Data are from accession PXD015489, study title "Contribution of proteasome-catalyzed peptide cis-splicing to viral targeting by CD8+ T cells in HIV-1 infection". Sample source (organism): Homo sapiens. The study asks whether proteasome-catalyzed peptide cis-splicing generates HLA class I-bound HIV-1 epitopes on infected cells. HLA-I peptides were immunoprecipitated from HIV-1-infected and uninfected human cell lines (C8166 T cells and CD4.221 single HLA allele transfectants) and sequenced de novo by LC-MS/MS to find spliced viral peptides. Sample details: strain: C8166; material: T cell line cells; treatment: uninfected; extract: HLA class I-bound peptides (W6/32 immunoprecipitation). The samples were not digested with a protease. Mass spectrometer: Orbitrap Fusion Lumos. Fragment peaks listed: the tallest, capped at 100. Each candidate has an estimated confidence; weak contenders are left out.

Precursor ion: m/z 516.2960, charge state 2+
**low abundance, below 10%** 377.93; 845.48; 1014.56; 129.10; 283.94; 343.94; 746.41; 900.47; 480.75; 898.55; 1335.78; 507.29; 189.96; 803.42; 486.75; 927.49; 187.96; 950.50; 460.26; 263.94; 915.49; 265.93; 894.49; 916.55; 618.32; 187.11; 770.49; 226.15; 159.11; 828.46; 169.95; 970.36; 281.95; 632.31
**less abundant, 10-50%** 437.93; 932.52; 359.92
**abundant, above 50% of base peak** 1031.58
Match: VSVKRVTQD - 99%
PTMs: none
Calculated mass: 1030.5771 Da
Mass error: +0.3 ppm
Explained intensity: 56%
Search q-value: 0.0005
Observed mass: 1030.577 Da
Stretches of unproven order: R5-T7
Fragment matches:
- 1031.58: p
- 932.52: y8
- 845.48: y7
- 746.41: y6
- 898.55: b8
- 507.29: p-H2O^2
- 915.49: y8-NH3
- 618.32: y5
- 187.11: b2
- 770.49: b7
- 159.11: a2
- 828.46: y7-NH3